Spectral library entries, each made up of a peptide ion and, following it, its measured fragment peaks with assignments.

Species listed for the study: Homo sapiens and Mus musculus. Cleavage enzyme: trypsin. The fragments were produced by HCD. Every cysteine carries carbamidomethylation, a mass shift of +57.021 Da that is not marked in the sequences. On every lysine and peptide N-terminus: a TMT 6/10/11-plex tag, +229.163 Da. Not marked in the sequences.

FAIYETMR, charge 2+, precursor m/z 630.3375
pk 110.070 10
pk 120.080 6 [imm F]
pk 136.075 14 [imm Y]
pk 158.091 16 [y1-NH3]
pk 175.118 50 [y1]
pk 188.159 10
pk 205.100 7
pk 230.169 100 [tag ion]
pk 248.179 7
pk 255.144 6
pk 289.132 11 [y2-NH3]
pk 306.158 8 [y2]
pk 349.242 16 [a1]
pk 376.274 16
pk 377.237 28 [b1]
pk 390.180 8 [y3-NH3]
pk 400.275 6
pk 407.206 22 [y3]
pk 420.281 6 [a2]
pk 448.274 31 [b2]
pk 458.280 5
pk 475.788 7
pk 531.313 9
pk 533.364 8 [a3]
pk 559.335 6
pk 561.358 46 [b3]
pk 602.383 7
pk 608.322 9
pk 699.311 10 [y5]
pk 724.419 24 [b4]
pk 812.394 8 [y6]
pk 825.465 5 [a5]
pk 853.461 30 [b5]
pk 883.430 21 [y7]
pk 954.507 14 [b6]
pk 1030.501 16
pk 1085.518 8
pk 1086.544 5
pk 1101.549 24
pk 1102.546 52
Match confidence: 0.99

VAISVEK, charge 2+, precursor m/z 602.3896
pk 110.071 10
pk 173.149 4
pk 175.118 6
pk 176.159 4
pk 186.152 4
pk 188.159 5
pk 230.169 100 [tag ion]
pk 248.180 12
pk 301.243 27 [a1]
pk 315.258 4
pk 329.238 38 [b1]
pk 343.254 4
pk 372.280 5 [a2]
pk 376.275 38 [y1]
pk 400.275 43 [b2]
pk 444.302 4
pk 485.364 6 [a3]
pk 505.318 22 [y2]
pk 513.359 23 [b3]
pk 543.367 4
pk 562.338 5
pk 570.862 4
pk 582.380 3 [b4-H2O]
pk 593.382 7 [p-H2O++]
pk 600.391 17 [b4]
pk 604.386 10 [y3]
pk 661.407 4
pk 681.451 4 [b5-H2O]
pk 691.417 34 [y4]
pk 699.458 9 [b5]
pk 804.501 15 [y5]
pk 828.502 11 [b6]
pk 846.512 4
pk 875.538 30 [y6]
pk 974.606 10
pk 975.595 3
pk 1045.644 15
pk 1046.641 30
pk 1048.649 19
pk 1049.650 28
Match confidence: 0.98

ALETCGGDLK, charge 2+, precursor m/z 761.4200
pk 173.149 5
pk 175.119 9
pk 175.156 4
pk 176.159 10
pk 188.159 9
pk 230.170 100 [tag ion]
pk 248.181 4
pk 273.212 21 [a1]
pk 301.207 45 [b1]
pk 360.200 23
pk 376.276 27 [y1]
pk 386.296 7 [a2]
pk 414.292 20 [b2]
pk 473.329 7
pk 475.227 6
pk 489.360 42 [y2]
pk 515.338 8 [a3]
pk 543.334 22 [b3]
pk 604.375 5
pk 644.382 9 [b4]
pk 718.428 8 [y5]
pk 719.427 8
pk 752.915 7 [p-NH3++]
pk 776.422 4
pk 878.456 6 [y6]
pk 879.461 8
pk 979.505 6 [y7]
pk 980.509 11
pk 1033.481 15 [b8]
pk 1034.487 25
pk 1108.551 4 [y8]
pk 1109.556 9
pk 1147.561 5
pk 1222.631 9
pk 1293.669 9
pk 1347.684 5
pk 1363.694 4
pk 1364.709 40
pk 1366.688 14
pk 1367.713 12
Match confidence: 0.99

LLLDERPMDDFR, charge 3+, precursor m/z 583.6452
pk 110.071 5
pk 120.080 6 [imm F]
pk 136.075 6
pk 158.092 5 [y1-NH3]
pk 175.118 14 [y1]
pk 178.298 6
pk 190.097 4
pk 230.169 20 [tag ion]
pk 265.200 3
pk 269.124 8
pk 286.150 7 [int. ER]
pk 303.382 4
pk 305.162 7 [y2-NH3]
pk 315.257 4 [a1]
pk 322.144 4
pk 322.187 100 [y2]
pk 343.253 15 [b1]
pk 376.276 5
pk 396.788 4
pk 437.213 7 [y3]
pk 456.337 16 [b2]
pk 485.302 7 [b6++]
pk 533.242 30 [y8++]
pk 569.417 6 [b3]
pk 629.271 7
pk 636.573 4
pk 656.863 8 [b9++]
pk 672.308 7
pk 684.450 49 [b4]
pk 714.374 36 [b10++]
pk 726.372 8
pk 744.298 30
pk 748.408 5
pk 780.334 21 [y6]
pk 796.409 5
pk 813.481 5 [b5]
pk 889.434 4
pk 922.482 4
pk 1085.503 4
pk 1271.608 4
Match confidence: 0.99

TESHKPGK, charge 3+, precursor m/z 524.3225
pk 110.071 12 [imm H]
pk 173.149 10
pk 175.119 13
pk 175.156 7
pk 176.159 8
pk 178.298 8
pk 230.170 92 [tag ion]
pk 248.181 16
pk 376.276 17 [y1]
pk 444.308 16 [y4++]
pk 460.258 8 [b2]
pk 479.279 17
pk 502.297 23
pk 502.966 20
pk 507.311 21
pk 512.837 10 [y5++]
pk 515.817 23
pk 521.308 41 [b5++]
pk 530.350 80 [y3]
pk 547.284 8
pk 556.353 10 [y6++]
pk 607.351 8
pk 629.356 7
pk 671.395 11
pk 674.372 9
pk 674.882 13
pk 684.355 15 [b4]
pk 698.412 11
pk 700.403 8
pk 701.378 13
pk 706.918 52
pk 707.419 100
pk 884.492 10
pk 889.514 10
pk 890.515 14
pk 891.496 8
pk 893.515 8
pk 1256.703 9
pk 1261.754 8
pk 1262.712 11
Match confidence: 0.99

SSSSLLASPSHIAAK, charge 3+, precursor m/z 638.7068
pk 110.071 36 [imm H]
pk 223.155 10 [int. HI-CO]
pk 225.098 4 [int. SH]
pk 230.170 38 [tag ion]
pk 248.180 6
pk 251.150 6 [int. HI]
pk 294.155 7
pk 304.140 5 [int. PSH-H2O]
pk 317.202 5 [b1]
pk 322.150 6 [int. PSH]
pk 346.195 5
pk 376.275 33 [y1]
pk 384.750 8 [y5++]
pk 402.736 8
pk 447.312 33 [y2]
pk 518.349 100 [y3]
pk 560.288 6 [b4-H2O]
pk 578.298 23 [b4]
pk 619.338 4
pk 628.345 10
pk 631.432 49 [y4]
pk 633.337 8 [b11-H2O++]
pk 642.342 5 [b11++]
pk 663.386 11 [a5]
pk 673.371 5 [b5-H2O]
pk 691.380 57 [b5]
pk 734.392 5
pk 768.489 8 [y5]
pk 804.464 37 [b6]
pk 855.514 8 [y6]
pk 875.500 33 [b7]
pk 934.534 6 [a8]
pk 944.522 10 [b8-H2O]
pk 952.573 9 [y7]
pk 962.532 34 [b8]
pk 1118.639 8
pk 1128.604 7 [b10-H2O]
pk 1146.616 14 [b10]
pk 1147.642 7
pk 1148.708 7
Match confidence: 0.99